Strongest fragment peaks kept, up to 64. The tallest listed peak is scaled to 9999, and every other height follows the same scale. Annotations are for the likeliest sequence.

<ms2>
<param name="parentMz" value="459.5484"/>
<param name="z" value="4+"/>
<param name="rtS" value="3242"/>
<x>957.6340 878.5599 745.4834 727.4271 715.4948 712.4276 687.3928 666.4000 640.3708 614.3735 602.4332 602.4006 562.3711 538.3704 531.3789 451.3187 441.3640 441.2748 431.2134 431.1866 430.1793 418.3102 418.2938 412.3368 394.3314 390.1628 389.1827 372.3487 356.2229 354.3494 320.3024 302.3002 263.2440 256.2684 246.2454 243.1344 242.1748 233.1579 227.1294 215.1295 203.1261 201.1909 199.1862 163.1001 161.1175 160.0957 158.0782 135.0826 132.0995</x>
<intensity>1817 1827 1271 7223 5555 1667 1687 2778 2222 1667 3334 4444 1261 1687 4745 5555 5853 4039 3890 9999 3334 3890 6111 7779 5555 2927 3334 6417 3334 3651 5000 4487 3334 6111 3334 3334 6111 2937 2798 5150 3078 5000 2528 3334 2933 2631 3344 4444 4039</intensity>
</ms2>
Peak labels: y1+ +K(+304.21) (451.3187), y3+ +SQ (666.4000), y5+ +VL (878.5599), b1+ +(+304.21)-L (418.2938), b2+ +I (531.3789), b4+ +AL (715.4948), b6+ +LE (957.6340)
Rank 1: (+304.21)-LIALLEVLSQK(+304.21)
Confidence: fairly high
Molecular formula: C71[13C]14H151N19[15N]2O22
Calculated mass: 1834.1753 Da
Cleavages seen: 6 of 10
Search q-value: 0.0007
Measured neutral mass: 1834.164 Da

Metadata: Species sampled: Felis catus. Digestion of the proteins employed trypsin. MS/MS acquired on TripleTOF 5600.